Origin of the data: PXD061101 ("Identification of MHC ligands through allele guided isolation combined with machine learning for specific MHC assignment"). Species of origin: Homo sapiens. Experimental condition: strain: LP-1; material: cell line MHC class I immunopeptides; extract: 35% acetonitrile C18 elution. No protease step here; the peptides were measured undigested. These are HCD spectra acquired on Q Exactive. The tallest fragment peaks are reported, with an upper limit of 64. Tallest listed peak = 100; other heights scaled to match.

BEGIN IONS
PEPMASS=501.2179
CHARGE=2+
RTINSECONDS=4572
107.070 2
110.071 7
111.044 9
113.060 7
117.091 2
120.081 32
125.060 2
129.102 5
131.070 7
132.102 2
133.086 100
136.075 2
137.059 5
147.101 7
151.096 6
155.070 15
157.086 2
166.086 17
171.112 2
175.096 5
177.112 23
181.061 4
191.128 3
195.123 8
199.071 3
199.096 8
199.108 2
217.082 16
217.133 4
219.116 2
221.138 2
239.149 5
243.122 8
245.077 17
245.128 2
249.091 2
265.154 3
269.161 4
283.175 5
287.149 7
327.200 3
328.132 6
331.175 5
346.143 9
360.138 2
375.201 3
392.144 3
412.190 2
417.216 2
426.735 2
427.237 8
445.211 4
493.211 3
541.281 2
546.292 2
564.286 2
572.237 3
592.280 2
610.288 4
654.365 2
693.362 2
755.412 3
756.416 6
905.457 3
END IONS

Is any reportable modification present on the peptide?
Yes. Modification(s): oxidation on M6.

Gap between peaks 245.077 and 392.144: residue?
The distance between the peaks is 147.067, which fits the residue mass of phenylalanine (F), 147.068.

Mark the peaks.
imm F 120.081, y1+ 166.086, a2+ 217.082, b2+ 245.077, y2+ 265.154, internal PTM(ox)-H2O 328.132, internal PTM(ox) 346.143, b3+ 392.144, y3+ 412.190, internal PTM(ox)V 445.211, internal FPTM(ox) 493.211, y5-CH4SO+ 546.292, b5-H2O+ 572.237, y5-H2O+ 592.280, y5+ 610.288, y6-CH4SO+ 693.362

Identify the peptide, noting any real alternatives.
#1 DEFPTM(ox)VF, high

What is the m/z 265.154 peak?
Assignment for m/z 265.154: y2+, i.e. the last 2 residues (VF), charge 1+.

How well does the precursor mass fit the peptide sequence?
Since the calculated m/z is 501.2179, the error works out to +0.1 ppm.